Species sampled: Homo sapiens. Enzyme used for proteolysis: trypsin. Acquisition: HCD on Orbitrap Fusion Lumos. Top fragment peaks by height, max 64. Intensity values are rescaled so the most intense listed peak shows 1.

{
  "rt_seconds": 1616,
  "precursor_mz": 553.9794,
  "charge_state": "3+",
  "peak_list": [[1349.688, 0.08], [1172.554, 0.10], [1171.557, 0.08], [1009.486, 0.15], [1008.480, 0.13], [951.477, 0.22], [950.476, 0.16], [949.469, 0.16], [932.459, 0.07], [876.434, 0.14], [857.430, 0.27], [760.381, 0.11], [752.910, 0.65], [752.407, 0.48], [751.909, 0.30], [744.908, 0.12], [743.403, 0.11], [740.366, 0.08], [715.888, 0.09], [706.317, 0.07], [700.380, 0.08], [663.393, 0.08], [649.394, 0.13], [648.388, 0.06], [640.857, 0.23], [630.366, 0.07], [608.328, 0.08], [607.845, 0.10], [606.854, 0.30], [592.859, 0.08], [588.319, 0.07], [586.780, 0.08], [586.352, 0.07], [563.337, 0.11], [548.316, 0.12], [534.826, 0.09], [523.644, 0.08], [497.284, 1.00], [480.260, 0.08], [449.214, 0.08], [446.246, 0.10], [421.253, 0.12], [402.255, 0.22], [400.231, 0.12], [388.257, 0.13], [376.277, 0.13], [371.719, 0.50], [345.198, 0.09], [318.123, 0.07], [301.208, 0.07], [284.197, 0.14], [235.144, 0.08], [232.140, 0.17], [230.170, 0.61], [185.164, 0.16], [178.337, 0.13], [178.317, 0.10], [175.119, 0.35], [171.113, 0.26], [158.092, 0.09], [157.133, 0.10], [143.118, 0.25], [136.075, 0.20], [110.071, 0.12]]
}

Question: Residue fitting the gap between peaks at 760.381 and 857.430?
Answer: Delta = 97.049; match: proline (P) (residue mass 97.053).

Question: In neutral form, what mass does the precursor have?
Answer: (m/z − 1.00728) × 3 = 1658.916 Da.

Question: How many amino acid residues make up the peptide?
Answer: Its length is 11 residues.

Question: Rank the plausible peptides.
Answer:
1. (tmt)-SEK(tmt)PPAGSIC(cam)R: 0.99

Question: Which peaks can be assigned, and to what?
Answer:
y1-NH3: 158.092
y1: 175.119
intact tag: 230.170
y2-NH3: 318.123
b3++: 402.255
b2: 446.246
b6++: 534.826
b7++: 563.337
b8++: 606.854
y9++: 607.845
b9++: 663.393
b10++: 743.403
y7: 760.381
y8: 857.430